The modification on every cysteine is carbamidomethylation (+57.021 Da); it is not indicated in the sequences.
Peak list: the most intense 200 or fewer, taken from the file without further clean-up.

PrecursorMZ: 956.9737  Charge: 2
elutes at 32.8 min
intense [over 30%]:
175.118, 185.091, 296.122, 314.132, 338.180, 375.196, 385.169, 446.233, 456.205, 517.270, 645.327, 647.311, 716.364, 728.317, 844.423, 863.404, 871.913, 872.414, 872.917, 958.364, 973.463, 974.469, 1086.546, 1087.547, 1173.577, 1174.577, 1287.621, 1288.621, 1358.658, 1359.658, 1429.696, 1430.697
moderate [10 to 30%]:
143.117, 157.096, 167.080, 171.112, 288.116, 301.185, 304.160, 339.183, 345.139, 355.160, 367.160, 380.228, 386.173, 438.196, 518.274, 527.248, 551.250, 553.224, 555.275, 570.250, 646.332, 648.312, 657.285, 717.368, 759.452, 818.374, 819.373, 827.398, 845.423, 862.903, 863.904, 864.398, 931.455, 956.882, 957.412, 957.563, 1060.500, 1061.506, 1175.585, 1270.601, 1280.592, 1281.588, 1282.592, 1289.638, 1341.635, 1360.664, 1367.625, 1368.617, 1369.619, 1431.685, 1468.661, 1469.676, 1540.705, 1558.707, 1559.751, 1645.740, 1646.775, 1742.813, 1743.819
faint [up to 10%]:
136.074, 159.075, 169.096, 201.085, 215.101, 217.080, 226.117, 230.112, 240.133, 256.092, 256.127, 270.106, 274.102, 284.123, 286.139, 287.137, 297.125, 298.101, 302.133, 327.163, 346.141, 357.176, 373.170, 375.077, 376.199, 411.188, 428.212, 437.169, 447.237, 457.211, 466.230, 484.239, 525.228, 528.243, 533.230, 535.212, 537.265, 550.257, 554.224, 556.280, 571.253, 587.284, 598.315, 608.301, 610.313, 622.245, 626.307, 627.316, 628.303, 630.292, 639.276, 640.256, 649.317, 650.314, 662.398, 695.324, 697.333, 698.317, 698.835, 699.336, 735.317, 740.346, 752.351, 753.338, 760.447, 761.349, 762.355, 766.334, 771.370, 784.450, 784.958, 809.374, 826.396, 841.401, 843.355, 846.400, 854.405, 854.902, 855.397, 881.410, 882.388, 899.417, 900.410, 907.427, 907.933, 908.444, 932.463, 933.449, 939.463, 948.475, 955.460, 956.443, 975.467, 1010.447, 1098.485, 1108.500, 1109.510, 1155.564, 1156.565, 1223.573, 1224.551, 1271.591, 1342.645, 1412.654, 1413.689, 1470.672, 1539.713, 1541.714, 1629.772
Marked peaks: 175.118 y1, 304.160 y2, 375.196 y3, 446.233 y4, 517.270 y5, 645.327 y6, 716.364 y7, 844.423 y8, 973.463 y9, 1086.546 y10, 1173.577 y11, 1287.621 y12, 1358.658 y13, 1429.696 y14, 1742.813 y17, 871.913 y17 2+, 907.427 y18 2+, 171.112 b2, 484.239 b5, 555.275 b6, 626.307 b7, 740.346 b8, 628.303 y6-NH3, 1155.564 y11-H2O, 1270.601 y12-NH3, 1341.635 y13-NH3, 862.903 y17-H2O 2+, 863.404 y17-NH3 2+, 466.230 b5-H2O, 537.265 b6-H2O, 608.301 b7-H2O, 809.374 b9-H2O, 143.117 a2, 598.315 a7, 157.096 int. PS-CO, 167.080 int. PS-H2O, 169.096 int. AP, 185.091 int. PS, 201.085 int. EA, 217.080 int. SE, 256.127 int. APS, 270.106 int. SEA-H2O, 288.116 int. SEA, 296.122 int. PSE-H2O, 314.132 int. PSE, 385.169 int. APSE, 456.205 int. PSEAA, 570.250 int. PSEAAN, 297.125 int. PSE-H2O isotope, 376.199 y3 isotope, 386.173 int. APSE isotope, 447.237 y4 isotope, 457.211 int. PSEAA isotope, 518.274 y5 isotope, 556.280 b6 isotope, 571.253 int. PSEAAN isotope, 627.316 b7 isotope, 646.332 y6 isotope, 717.368 y7 isotope, 845.423 y8 isotope, 863.904 y17-NH3 2+ isotope, 864.398 y17-NH3 2+ 2nd isotope, 872.414 y17 2+ isotope, 872.917 y17 2+ 2nd isotope, 907.933 y18 2+ isotope, 974.469 y9 isotope, 975.467 y9 2nd isotope, 1087.547 y10 isotope, 1174.577 y11 isotope, 1175.585 y11 2nd isotope, 1288.621 y12 isotope, 1342.645 y13-NH3 isotope, 1359.658 y13 isotope, 1360.664 y13 2nd isotope, 1430.697 y14 isotope, 1743.819 y17 isotope
Ranked matches:
1. VAPSEAANSLEQAQAAAER (0.99)
PTMs: none
Chemical formula: C78H129N25O31
Calculated mass: 1911.9286 Da
Cleavages seen: 16 of 18
Protein match: Multifunctional protein CAD (CAD, P27708)
Protein positions: 529-547
Protein's organism: Homo sapiens
Observed mass: 1911.933 Da

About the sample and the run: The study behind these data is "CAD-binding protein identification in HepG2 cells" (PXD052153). The sample comes from Homo sapiens. Recorded for this sample: strain: HepG2; material: cell lysate; genotype: stable expression of FLAG-tagged CAD; treatment: pull-down with bait FLAG-CAD; extract: anti-FLAG M2 affinity purification, on-bead tryptic digest. The proteins underwent trypsin digestion. The instrument in this experiment was Q Exactive; ions were fragmented by HCD.